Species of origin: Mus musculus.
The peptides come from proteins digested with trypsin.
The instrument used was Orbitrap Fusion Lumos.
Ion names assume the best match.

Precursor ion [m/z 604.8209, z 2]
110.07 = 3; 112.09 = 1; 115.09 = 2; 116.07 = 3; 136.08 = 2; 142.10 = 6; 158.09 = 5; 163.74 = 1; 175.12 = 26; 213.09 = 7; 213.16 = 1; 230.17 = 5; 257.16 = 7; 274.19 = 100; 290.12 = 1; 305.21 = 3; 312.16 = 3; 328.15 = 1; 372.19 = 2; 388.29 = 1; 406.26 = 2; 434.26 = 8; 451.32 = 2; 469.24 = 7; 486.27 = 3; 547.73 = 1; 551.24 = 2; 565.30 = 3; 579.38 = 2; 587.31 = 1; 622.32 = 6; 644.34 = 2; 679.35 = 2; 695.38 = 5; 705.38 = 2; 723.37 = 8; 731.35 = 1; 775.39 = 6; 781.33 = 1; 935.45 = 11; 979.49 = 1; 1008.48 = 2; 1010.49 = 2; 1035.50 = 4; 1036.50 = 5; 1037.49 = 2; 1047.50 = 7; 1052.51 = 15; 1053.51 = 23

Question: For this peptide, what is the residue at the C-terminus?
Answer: Arginine (R)

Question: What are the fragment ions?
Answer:
- y_1, 175.12
- y_2, 274.19
- y_4, 486.27
- y_6, 644.34
- y_7, 775.39
- b_1, 434.26
- b_2, 565.30
- b_3, 622.32
- b_4, 723.37
- b_6, 935.45
- y_1-17, 158.09
- y_2-17, 257.16
- y_3-17, 372.19
- y_4-17, 469.24
- a_1, 406.26
- a_4, 695.38
- int(PD), 213.09
- int(MGT), 290.12
- int(PDV), 312.16
- immonium R-17, 112.09
- intact tag, 305.21

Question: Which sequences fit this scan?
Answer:
  (+304.21)-EMGTPDVR: 0.99

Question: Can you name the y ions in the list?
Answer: y1, y2, y4, y6 and y7.

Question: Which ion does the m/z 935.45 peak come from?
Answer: The ion b_6 gives the peak at m/z 935.45; it corresponds to the first 6 residues (EMGTPD), charge 1+.

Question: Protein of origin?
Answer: Large ribosomal subunit protein eL31 (Rpl31, P62900), residues 56 to 63.

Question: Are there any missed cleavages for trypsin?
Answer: Missed cleavages: none.